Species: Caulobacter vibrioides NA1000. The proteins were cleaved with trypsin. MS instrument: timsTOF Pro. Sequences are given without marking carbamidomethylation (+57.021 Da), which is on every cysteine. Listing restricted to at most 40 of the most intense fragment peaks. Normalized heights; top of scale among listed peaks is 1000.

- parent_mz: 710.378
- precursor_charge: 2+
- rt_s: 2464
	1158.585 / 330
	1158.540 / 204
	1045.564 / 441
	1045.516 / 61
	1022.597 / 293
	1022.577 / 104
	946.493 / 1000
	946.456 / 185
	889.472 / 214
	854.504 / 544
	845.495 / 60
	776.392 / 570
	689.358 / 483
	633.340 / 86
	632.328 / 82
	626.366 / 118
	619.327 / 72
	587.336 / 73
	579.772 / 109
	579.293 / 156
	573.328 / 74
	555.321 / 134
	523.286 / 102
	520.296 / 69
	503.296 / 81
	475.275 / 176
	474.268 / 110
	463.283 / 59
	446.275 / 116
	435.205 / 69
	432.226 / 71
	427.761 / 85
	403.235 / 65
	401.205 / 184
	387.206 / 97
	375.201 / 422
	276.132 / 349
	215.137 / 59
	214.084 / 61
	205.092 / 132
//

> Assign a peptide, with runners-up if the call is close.
GFAVVGLSGELSQR [0.99]

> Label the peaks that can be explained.
y4 = 503.296; y5 = 632.328; y6 = 689.358; y7 = 776.392; y8 = 889.472; y9 = 946.493; y10 = 1045.564; y10 2+ = 523.286; b3 = 276.132; b4 = 375.201; b5 = 474.268; b7-H2O = 626.366; a5 = 446.275

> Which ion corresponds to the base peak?
The signal at m/z 946.493 corresponds to y9, namely the last 9 residues (GLSGELSQR), charge 1+.